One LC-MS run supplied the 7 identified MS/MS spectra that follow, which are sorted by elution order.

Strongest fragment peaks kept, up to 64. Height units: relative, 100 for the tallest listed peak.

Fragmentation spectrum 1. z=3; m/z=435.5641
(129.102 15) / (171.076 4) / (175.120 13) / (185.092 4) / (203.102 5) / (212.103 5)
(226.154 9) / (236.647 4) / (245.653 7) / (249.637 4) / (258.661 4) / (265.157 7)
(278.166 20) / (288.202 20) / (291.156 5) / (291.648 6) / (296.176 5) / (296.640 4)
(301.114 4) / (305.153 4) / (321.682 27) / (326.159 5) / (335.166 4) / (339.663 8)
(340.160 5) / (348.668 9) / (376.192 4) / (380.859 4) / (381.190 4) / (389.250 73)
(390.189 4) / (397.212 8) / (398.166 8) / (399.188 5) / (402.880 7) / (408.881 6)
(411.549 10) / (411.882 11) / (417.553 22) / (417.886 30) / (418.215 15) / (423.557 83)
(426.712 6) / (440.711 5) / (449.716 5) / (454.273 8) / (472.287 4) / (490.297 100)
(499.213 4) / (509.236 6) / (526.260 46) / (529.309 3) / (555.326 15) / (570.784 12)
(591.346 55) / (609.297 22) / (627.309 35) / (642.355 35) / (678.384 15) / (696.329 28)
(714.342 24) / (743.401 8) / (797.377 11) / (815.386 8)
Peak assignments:
- 175.120: y1
- 185.092: TT-H2O internal
- 203.102: TT internal
- 212.103: PN internal
- 226.154: b2
- 236.647: y4-H2O++
- 245.653: y4++
- 288.202: y2
- 296.176: y5++
- 301.114: NGE internal
- 305.153: b6-H2O++
- 348.668: b7-H2O++
- 389.250: y3
- 398.166: PNGE internal
- 399.188: b8-H2O++
- 449.716: b9-H2O++
- 472.287: y4-H2O
- 490.297: y4
- 499.213: PNGET internal
- 526.260: b5
- 591.346: y5
- 609.297: b6-H2O
- 627.309: b6
- 696.329: b7-H2O
- 714.342: b7
- 797.377: b8-H2O
- 815.386: b8
Candidates, best first: {"KPNGETSTTTIR": 0.99}

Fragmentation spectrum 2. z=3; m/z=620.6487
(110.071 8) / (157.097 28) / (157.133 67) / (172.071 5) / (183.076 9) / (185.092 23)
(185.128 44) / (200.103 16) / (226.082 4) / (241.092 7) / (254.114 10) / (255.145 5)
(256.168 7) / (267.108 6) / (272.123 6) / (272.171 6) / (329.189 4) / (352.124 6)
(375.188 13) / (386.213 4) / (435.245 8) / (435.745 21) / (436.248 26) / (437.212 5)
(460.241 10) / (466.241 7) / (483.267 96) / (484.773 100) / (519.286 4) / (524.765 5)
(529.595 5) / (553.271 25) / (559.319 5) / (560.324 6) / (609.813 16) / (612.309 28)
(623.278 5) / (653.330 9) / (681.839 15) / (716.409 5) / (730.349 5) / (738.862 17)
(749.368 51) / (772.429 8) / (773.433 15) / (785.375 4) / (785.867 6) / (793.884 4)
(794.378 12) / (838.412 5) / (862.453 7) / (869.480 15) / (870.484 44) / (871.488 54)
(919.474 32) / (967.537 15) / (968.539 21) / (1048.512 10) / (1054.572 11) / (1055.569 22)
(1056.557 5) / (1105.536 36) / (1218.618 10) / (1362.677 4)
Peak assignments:
- 110.071: H immonium
- 157.133: a2
- 172.071: NG internal
- 185.128: b2
- 200.103: AQ internal
- 255.145: y2-NH3
- 256.168: b3
- 267.108: HE internal
- 272.171: y2
- 329.189: y3
- 375.188: y7++
- 386.213: y4
- 437.212: EGIH internal
- 460.241: y9++
- 466.241: y5-NH3
- 483.267: y5
- 524.765: y10++
- 553.271: y11++
- 609.813: y12++
- 612.309: y6
- 653.330: y13++
- 681.839: y14++
- 730.349: y15-NH3++
- 738.862: y15++
- 749.368: y7
- 793.884: y16-H2O++
- 794.378: y16-NH3++
- 838.412: y17++
- 862.453: y8
- 919.474: y9
- 1048.512: y10
- 1105.536: y11
- 1218.618: y12
- 1362.677: y14
Candidates, best first: {"ALAQNGSLGEGIHEPGGPR": 0.99}

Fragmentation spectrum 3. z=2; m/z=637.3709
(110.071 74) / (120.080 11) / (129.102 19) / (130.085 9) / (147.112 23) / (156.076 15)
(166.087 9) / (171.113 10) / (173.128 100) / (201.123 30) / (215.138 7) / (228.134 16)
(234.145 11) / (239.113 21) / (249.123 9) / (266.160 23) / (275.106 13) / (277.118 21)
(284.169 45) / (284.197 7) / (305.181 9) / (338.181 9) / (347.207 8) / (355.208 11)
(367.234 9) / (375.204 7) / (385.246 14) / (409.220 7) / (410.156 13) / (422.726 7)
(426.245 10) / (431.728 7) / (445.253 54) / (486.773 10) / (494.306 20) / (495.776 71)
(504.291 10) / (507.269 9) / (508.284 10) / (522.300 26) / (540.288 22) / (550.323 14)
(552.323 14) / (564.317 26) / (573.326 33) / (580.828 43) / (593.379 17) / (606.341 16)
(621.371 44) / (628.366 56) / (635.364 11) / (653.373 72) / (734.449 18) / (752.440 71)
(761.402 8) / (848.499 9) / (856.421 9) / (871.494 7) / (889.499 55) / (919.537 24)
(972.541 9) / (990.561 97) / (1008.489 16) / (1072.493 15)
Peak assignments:
- 110.071: H immonium
- 129.102: y1-H2O
- 130.085: y1-NH3
- 147.112: y1
- 171.113: b2
- 215.138: IT internal
- 228.134: LN internal
- 239.113: TH internal
- 266.160: y2-H2O
- 284.169: y2
- 284.197: b3
- 338.181: y3-NH3
- 355.208: y3
- 367.234: b4-H2O
- 385.246: b4
- 409.220: y4-NH3
- 426.245: y4
- 445.253: y8++
- 486.773: y9-H2O++
- 494.306: a5
- 495.776: y9++
- 504.291: b5-H2O
- 522.300: b5
- 540.288: y5
- 552.323: y10++
- 564.317: b11++
- 580.828: y11++
- 593.379: a6
- 621.371: b6
- 628.366: precursor-H2O++
- 653.373: y6
- 734.449: b7
- 752.440: y7
- 848.499: b8
- 889.499: y8
- 919.537: b9
- 972.541: y9-H2O
- 990.561: b10
Candidates, best first: {"LGITHVLNAAHK": 0.99}

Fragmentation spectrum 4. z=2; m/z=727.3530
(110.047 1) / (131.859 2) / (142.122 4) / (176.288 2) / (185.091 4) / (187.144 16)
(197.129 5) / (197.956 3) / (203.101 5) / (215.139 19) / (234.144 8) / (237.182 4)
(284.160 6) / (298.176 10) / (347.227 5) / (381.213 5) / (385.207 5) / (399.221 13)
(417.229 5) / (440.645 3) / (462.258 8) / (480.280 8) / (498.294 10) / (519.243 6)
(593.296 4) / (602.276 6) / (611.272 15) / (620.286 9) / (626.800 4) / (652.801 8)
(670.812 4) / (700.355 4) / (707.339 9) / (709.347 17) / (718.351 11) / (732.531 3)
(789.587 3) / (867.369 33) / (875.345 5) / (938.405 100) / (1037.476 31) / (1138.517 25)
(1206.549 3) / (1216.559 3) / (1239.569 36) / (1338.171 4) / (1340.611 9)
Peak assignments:
- 185.091: TT-H2O internal
- 187.144: a2
- 197.129: b2-H2O
- 203.101: TT internal
- 215.139: b2
- 234.144: y2
- 298.176: b3-H2O
- 347.227: y3
- 399.221: b4-H2O
- 417.229: b4
- 462.258: y4
- 498.294: b5-H2O
- 519.243: y9++
- 593.296: y5
- 620.286: y11++
- 670.812: y12++
- 707.339: y6
- 718.351: precursor-H2O++
- 867.369: y7
- 938.405: y8
- 1037.476: y9
- 1138.517: y10
- 1239.569: y11
- 1340.611: y12
Candidates, best first: {"ITTTVAC[Carbamidomethyl]NMDLSK": 0.99}

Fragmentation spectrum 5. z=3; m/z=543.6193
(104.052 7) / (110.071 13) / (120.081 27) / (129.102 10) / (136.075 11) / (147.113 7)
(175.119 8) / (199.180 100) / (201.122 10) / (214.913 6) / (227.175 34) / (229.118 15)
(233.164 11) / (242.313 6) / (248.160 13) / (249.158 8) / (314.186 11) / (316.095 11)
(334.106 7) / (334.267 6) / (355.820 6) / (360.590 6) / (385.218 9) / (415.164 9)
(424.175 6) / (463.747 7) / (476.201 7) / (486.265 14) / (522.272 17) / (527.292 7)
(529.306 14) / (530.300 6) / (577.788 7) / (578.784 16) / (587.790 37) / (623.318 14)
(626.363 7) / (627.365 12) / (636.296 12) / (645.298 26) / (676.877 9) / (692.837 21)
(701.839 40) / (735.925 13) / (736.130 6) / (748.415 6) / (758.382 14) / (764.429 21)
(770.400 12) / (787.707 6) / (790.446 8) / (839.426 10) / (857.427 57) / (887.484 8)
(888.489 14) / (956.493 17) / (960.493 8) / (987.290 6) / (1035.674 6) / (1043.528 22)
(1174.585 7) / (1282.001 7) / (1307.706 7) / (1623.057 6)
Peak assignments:
- 104.052: M immonium
- 110.071: H immonium
- 120.081: F immonium
- 129.102: y1-H2O
- 147.113: y1
- 199.180: a2
- 201.122: LD-CO internal
- 227.175: b2
- 229.118: LD internal
- 248.160: y2
- 316.095: DMS-H2O internal
- 334.106: DMS internal
- 385.218: y3
- 486.265: y4
- 522.272: y9++
- 578.784: y10-H2O++
- 587.790: y10++
- 623.318: y5
- 636.296: y11-H2O++
- 645.298: y11++
- 692.837: y12-H2O++
- 701.839: y12++
- 758.382: y13++
- 770.400: y6
- 839.426: y7-H2O
- 857.427: y7
- 956.493: y8
- 1043.528: y9
- 1174.585: y10
Candidates, best first: {"LLLDMSVSFHTHTK": 0.99}

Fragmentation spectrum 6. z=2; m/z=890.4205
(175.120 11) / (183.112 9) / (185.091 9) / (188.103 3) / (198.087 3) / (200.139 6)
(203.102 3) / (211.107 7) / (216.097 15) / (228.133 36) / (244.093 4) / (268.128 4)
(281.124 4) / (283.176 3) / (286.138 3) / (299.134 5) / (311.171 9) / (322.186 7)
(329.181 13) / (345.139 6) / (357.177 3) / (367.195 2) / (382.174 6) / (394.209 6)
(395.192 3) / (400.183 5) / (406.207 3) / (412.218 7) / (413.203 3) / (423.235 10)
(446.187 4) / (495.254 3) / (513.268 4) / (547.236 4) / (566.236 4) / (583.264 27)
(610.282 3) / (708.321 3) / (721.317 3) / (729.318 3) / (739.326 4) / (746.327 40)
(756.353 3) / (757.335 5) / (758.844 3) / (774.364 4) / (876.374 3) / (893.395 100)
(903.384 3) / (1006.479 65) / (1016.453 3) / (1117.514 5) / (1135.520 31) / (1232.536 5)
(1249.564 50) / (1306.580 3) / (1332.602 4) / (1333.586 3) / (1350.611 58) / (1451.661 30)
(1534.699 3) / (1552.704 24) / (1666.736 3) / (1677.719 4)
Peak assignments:
- 175.120: y1
- 185.091: TT-H2O internal
- 188.103: NT-CO internal
- 198.087: NT-H2O internal
- 200.139: a2
- 203.102: TT internal
- 211.107: b2-NH3
- 216.097: NT internal
- 228.133: b2
- 244.093: NE internal
- 311.171: b3-H2O
- 322.186: y2
- 329.181: b3
- 345.139: TNE internal
- 357.177: NEI internal
- 406.207: y3-NH3
- 412.218: b4-H2O
- 413.203: b4-NH3
- 423.235: y3
- 446.187: TTNE internal
- 513.268: b5-H2O
- 566.236: y4-NH3
- 583.264: y4
- 746.327: y5
- 756.353: b7-H2O
- 757.335: b7-NH3
- 774.364: b7
- 876.374: y6-NH3
- 893.395: y6
- 1006.479: y7
- 1117.514: y8-H2O
- 1135.520: y8
- 1232.536: y9-NH3
- 1249.564: y9
- 1332.602: y10-H2O
- 1333.586: y10-NH3
- 1350.611: y10
- 1451.661: y11
- 1534.699: y12-H2O
- 1552.704: y12
- 1666.736: y13
Candidates, best first: {"INTTTNEIFYC[Carbamidomethyl]TFR": 0.99}

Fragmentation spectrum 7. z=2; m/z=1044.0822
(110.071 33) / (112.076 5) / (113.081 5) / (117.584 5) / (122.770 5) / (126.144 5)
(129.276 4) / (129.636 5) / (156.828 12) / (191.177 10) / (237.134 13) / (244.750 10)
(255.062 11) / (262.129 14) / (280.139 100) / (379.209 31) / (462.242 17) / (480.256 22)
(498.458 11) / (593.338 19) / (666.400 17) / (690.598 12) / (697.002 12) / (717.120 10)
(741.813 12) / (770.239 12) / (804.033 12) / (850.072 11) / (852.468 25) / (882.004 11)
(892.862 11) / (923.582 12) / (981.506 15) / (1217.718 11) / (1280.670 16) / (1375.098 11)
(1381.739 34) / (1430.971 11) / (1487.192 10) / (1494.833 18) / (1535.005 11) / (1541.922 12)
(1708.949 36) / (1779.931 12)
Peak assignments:
- 110.071: H immonium
- 237.134: HV internal
- 262.129: b3-H2O
- 280.139: b3
- 379.209: b4
- 462.242: b5-H2O
- 480.256: b5
- 593.338: b6
- 666.400: y6
- 852.468: y8
- 981.506: y9
- 1280.670: y12
- 1381.739: y13
- 1494.833: y14
- 1708.949: y16
Candidates, best first: {"AAHVTLLTSLVEGEAVHLAR": 0.90}

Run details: Which fragmentation method? HCD. Sample: chemically synthesised peptides.